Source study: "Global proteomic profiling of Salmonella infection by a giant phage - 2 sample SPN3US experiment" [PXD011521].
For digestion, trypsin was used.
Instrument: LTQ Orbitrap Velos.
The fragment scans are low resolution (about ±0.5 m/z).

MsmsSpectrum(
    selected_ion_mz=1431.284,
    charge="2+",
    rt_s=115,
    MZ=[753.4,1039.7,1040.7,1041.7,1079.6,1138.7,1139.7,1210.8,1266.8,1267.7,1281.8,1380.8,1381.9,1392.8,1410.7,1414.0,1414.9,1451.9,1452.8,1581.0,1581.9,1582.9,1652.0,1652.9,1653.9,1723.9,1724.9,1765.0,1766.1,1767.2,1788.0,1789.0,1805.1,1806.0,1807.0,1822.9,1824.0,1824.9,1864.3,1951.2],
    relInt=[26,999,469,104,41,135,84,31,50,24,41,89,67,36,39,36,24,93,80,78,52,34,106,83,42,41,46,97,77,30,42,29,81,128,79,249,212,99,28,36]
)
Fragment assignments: 1039.7 [y9+], 1138.7 [y10+], 1266.8 [y11+], 1380.8 [y12+], 1451.9 [y13+], 1581.0 [y14+], 1652.0 [y15+], 1765.0 [y16+], 1951.2 [y18+], 753.4 [b7+], 1210.8 [b12+], 1281.8 [b13+], 1410.7 [b14+], 1723.9 [b17+], 1822.9 [b18+], 1079.6 [b11-H2O+], 1392.8 [b14-H2O+], 1805.1 [b18-H2O+], 1806.0 [b18-NH3+], 1040.7 [y9+ isotope], 1139.7 [y10+ isotope], 1267.7 [y11+ isotope], 1381.9 [y12+ isotope], 1452.8 [y13+ isotope], 1581.9 [y14+ isotope], 1652.9 [y15+ isotope], 1724.9 [b17+ isotope], 1766.1 [y16+ isotope], 1807.0 [b18-NH3+ isotope], 1824.0 [b18+ isotope]
Shortlist:
1) AQILQQAGTSVLAQ[+0.9840]ANQVPQNVLSLLR | leaning, 75%
2) AQILQQAGTSVLAQAN[+0.9840]QVPQNVLSLLR | doubtful, 5%
3) AQILQQAGTSVLAQANQ[+0.9840]VPQNVLSLLR | doubtful, 5%
Precursor neutral mass: 2860.553 Da